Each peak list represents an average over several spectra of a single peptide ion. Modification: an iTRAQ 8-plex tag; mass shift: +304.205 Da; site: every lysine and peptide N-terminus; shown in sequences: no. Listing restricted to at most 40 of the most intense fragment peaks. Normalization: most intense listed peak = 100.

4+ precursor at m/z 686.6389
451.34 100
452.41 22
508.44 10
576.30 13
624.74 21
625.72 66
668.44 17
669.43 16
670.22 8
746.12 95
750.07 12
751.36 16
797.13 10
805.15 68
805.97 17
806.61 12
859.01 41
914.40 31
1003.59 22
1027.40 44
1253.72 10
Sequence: DDSEYLLLNQLGGILGLSSK [strong]
PTMs: only the fixed ones | Formula: C108[13C]14H203N29[15N]2O39 | Monoisotopic mass: 2742.5265 Da | Matched intensity: 72% | Backbone bonds with an ion: 7 of 19 | Protein match: Protein TIC110, chloroplastic (TIC110, Q8LPR9) | Residues the ladder does not order: D1-E4, N9-Q10, G12-S19
Fragment annotation:
451.34 100 y1
452.41 22 y1 M+1
508.44 10 ?
576.30 13 ?
624.74 21 y10^2
625.72 66 ?
668.44 17 ?
669.43 16 ?
670.22 8 ?
746.12 95 y12^2
750.07 12 ?
751.36 16 b4
797.13 10 ?
805.15 68 b11^2
805.97 17 ?
806.61 12 ?
859.01 41 y14^2
914.40 31 b5
1003.59 22 b16^2 or y7-H2O
1027.40 44 b6
1253.72 10 b8

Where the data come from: Sample: Arabidopsis thaliana. Fragmented using CID. Fragment m/z values are accurate only to about 0.5.